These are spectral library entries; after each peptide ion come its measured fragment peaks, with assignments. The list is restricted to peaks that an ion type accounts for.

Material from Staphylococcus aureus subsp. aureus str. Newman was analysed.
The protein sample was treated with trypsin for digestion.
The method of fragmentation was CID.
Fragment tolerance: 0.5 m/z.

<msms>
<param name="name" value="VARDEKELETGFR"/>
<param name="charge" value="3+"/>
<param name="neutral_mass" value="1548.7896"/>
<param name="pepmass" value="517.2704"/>
<moz>350.31 379.30 405.90 414.91 442.31 443.36 471.46 480.33 535.84 545.99 554.93 571.44 586.50 591.28 609.34 610.40 699.45 700.48 722.43 723.44 828.47 851.60</moz>
<int>223 358 740 903 943 113 635 994 128 613 551 295 114 196 999 204 539 145 736 199 171 231</int>
<annotation>"b6^2" "y3" "b7-18^2" "b7^2" "b4" "b4 iso1" "b8^2" "y4" "b9^2" "y9-18^2" "y9^2" "b5" "b10^2" "y5-18" "y5" "y5 iso1" "b6" "b6 iso1" "y6" "y6 iso1" "b7" "y7"</annotation>
</msms>
Probability: 0.99

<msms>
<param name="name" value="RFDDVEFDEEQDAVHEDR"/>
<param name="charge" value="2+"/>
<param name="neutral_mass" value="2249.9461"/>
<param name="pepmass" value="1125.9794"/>
<moz>419.23 534.26 535.31 726.41 727.53 762.38 909.39 952.62 969.47 1007.54 1024.54 1025.54 1098.64 1117.17 1153.62 1227.62 1228.62 1282.64 1283.76 1489.74 1490.78 1508.65 1525.75 1526.70 1695.82 1700.78 1717.82 1718.85 1815.76 1832.85</moz>
<int>172 478 92 811 242 126 89 80 165 112 999 430 121 119 116 795 375 160 100 244 114 104 681 593 100 87 436 441 112 268</int>
<annotation>"y3 or b3" "b4" "b4 iso1" "y6" "y6 iso1" "b6" "b7" "y8-17" "y8" "b8-17" "b8" "b8 iso1" "y9" "precursor-18^2" "b9" "y10" "y10 iso1" "b10" "b10 iso1" "y12" "y12 iso1" "b12-17" "b12" "b12 iso1" "b14" "y14-17" "y14" "y14 iso1" "b15-17 or y15-17" "y15 or b15"</annotation>
</msms>
Probability: 0.99

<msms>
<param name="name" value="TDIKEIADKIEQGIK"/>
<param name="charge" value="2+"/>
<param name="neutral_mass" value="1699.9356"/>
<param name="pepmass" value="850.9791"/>
<moz>574.37 670.53 687.57 700.44 815.60 886.59 930.60 1001.68 1114.88 1228.83 1243.92</moz>
<int>329 481 645 541 999 512 463 854 509 330 412</int>
<annotation>"y5" "y6-17" "y6" "b6" "y7" "b8" "y8" "y9" "y10" "a11" "y11"</annotation>
</msms>
Probability: 0.99

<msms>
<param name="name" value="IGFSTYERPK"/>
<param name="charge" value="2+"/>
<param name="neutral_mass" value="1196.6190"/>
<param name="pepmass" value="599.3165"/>
<moz>400.24 440.86 505.48 514.45 529.29 530.49 542.96 590.13 692.43 693.53 793.48 794.53 880.51 881.50 954.60</moz>
<int>246 191 107 741 248 112 906 999 462 173 416 126 508 147 230</int>
<annotation>"y3" "y7^2" "y8-18^2" "y8^2" "y4" "y4 iso1" "y9^2" "precursor-18^2" "y5" "y5 iso1" "y6" "y6 iso1" "y7" "y7 iso1" "b8"</annotation>
</msms>
Probability: 0.99